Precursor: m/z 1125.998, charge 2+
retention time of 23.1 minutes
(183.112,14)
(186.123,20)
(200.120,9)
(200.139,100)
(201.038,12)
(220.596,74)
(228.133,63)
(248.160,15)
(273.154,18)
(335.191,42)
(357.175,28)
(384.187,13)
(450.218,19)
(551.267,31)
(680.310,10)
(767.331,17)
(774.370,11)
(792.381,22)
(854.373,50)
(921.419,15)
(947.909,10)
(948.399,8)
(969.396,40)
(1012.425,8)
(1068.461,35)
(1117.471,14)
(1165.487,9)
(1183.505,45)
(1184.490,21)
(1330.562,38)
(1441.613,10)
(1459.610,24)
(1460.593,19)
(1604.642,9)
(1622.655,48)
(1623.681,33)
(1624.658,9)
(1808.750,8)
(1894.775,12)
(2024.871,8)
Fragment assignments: a2+ at 200.139; b2+ at 228.133; y8+ at 854.373; y14+ at 1622.655; b10+ at 1183.505; y3+ at 335.191; y9+ at 969.396; y12+ at 1330.562; y10+ at 1068.461; y5+ at 551.267; b3+ at 357.175; y13+ at 1459.610; b7+ at 792.381; GK internal at 186.123; y4+ at 450.218; SGK internal at 273.154; y7+ at 767.331; y2+ at 248.160; b8+ at 921.419; prec-NH3++ at 1117.471; b7-H2O+ at 774.370; y13-H2O+ at 1441.613; y17++ at 947.909; y6+ at 680.310; y14-H2O+ at 1604.642; y11-H2O+ at 1165.487; y18++ at 1012.425
Interpretation: NIESGKYEFDVDSSETDSTK
ID confidence: 99%
Bond coverage: 14 of 19 | From protein: Exported protein 2 (PF3D7_1471100, Q8IKC8) | Observed mass: 2249.981 Da

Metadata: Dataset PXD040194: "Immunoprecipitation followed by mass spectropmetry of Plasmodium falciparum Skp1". Origin (species): Plasmodium falciparum 3D7. Proteins were subjected to digestion with trypsin. Run on Q Exactive HF, fragmented with HCD.